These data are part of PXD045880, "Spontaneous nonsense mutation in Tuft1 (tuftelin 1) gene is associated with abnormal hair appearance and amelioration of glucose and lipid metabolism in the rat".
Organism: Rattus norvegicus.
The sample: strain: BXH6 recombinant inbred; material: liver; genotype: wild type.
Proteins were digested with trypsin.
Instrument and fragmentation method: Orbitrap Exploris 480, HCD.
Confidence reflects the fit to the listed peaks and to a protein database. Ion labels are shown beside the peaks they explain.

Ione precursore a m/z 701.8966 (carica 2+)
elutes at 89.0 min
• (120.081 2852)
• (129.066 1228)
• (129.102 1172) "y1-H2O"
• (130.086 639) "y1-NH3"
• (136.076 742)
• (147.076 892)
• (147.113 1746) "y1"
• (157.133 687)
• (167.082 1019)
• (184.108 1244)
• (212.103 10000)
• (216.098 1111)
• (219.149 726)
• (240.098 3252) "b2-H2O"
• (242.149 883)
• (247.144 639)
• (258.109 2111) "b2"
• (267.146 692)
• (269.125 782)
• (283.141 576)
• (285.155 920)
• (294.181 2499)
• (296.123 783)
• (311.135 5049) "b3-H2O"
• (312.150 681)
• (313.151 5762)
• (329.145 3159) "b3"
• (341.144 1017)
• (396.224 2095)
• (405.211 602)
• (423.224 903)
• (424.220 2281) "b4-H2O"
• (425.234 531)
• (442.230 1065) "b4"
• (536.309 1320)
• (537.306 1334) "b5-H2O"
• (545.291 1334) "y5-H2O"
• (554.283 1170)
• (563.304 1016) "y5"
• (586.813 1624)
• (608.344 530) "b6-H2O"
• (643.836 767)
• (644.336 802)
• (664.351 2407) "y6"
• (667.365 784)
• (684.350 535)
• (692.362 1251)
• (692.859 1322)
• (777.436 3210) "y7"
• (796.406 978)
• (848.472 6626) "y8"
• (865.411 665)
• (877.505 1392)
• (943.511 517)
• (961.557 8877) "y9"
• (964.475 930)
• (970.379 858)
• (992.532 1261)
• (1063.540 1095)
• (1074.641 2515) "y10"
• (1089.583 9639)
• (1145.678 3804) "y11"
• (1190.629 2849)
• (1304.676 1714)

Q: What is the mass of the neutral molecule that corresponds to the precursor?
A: The value is 1401.779 Da, the product of (m/z − 1.00728) and 2.

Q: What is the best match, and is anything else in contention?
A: EQAILALTSTLDK
ID confidence: secure, 99%

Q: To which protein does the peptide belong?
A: Protein OS-9 (Os9, Q5RKH6), residues 486 to 498; the same sequence is also encoded elsewhere (other genes: 1).

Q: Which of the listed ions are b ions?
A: b2, b3 and b4.

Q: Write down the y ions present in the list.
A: y1, y5, y6, y7, y8, y9, y10 and y11.

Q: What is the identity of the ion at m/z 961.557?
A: The signal at m/z 961.557 is annotated y9: the last 9 residues (LALTSTLDK), charge 1+.